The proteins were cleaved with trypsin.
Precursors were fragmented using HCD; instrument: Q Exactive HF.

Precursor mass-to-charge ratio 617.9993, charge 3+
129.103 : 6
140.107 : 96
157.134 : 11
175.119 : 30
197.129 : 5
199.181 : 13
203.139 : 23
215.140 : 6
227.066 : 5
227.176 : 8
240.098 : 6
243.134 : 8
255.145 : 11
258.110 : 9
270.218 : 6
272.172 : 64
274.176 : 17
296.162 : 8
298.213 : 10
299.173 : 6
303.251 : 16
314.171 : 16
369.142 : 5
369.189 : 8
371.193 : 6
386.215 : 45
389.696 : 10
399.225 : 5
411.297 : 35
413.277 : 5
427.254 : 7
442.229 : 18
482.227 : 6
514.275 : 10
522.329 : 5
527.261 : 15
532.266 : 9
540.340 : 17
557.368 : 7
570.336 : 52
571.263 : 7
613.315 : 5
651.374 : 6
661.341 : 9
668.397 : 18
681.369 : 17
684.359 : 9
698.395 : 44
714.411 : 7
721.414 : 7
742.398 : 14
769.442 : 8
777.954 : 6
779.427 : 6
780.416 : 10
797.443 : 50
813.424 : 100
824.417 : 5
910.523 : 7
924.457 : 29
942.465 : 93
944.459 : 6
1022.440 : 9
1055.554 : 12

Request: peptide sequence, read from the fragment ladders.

A neutral mass of 1850.976 Da follows from the precursor at m/z 617.9993 with charge 3+.

y series, reading in from the C-terminus, initial value water plus a proton (19.018):
y1 175.119: +156.101 = R
y2 272.172: +97.053 = P
y3 386.215: +114.043 = N
y? 570.336: +184.121 = a gap, perhaps A + L/I
y? 698.395: +128.059 = Q
y? 813.424: +115.029 = D
y? 942.465: +129.041 = E
y? 1055.554: +113.089 = L/I
Step from the final y ion to the whole peptide (MH+): 796.43 = residues left unassigned

From a start of one proton (1.007), the b ions read from the N-terminal end:
b2 227.176: +226.169 = a mass that would fit L/I + L/I
b? 411.297: +184.121 = a gap, perhaps A + L/I
b? 540.340: +129.043 = E
b? 668.397: +128.057 = Q
b? 797.443: +129.046 = E
b? 910.523: +113.080 = L/I

These singly charged ions give only part of the sequence: <226.169><184.121>EQELEDQ<184.121>NPR. L is written for L/I.

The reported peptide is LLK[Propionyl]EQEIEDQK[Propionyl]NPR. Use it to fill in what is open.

226.169 Da is LL, whose residues add up to 226.168.
184.121 Da is K[Propionyl], whose residues add up to 184.121.
184.121 Da is K[Propionyl], whose residues add up to 184.121.
Whole peptide: calculated 1850.974 Da, measured 1850.976.

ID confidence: 0.90
Ion assignments: {"y1": 175.119, "a2": 199.181, "int EI-CO": 215.140, "b2": 227.176, "int EQ-H2O": 240.098, "int EI": 243.134, "y2-NH3": 255.145, "int EQ": 258.110, "int LK[Propionyl]-CO": 270.218, "y2": 272.172, "int K[Propionyl]E-H2O": 296.162, "int LK[Propionyl]": 298.213, "int K[Propionyl]N": 299.173, "int K[Propionyl]E": 314.171, "y3-NH3": 369.189, "int QEI": 371.193, "y3": 386.215, "b6^2": 399.225, "b3": 411.297, "int LK[Propionyl]E": 427.254, "int K[Propionyl]EQ": 442.229, "b4-H2O": 522.329, "b4": 540.340, "y4": 570.336, "b5-NH3": 651.374, "b5": 668.397, "y5-NH3": 681.369, "y5": 698.395, "a6": 769.442, "b6-H2O": 779.427, "b6-NH3": 780.416, "b6": 797.443, "y6": 813.424, "b7": 910.523, "y7-H2O": 924.457, "y7": 942.465, "y8": 1055.554}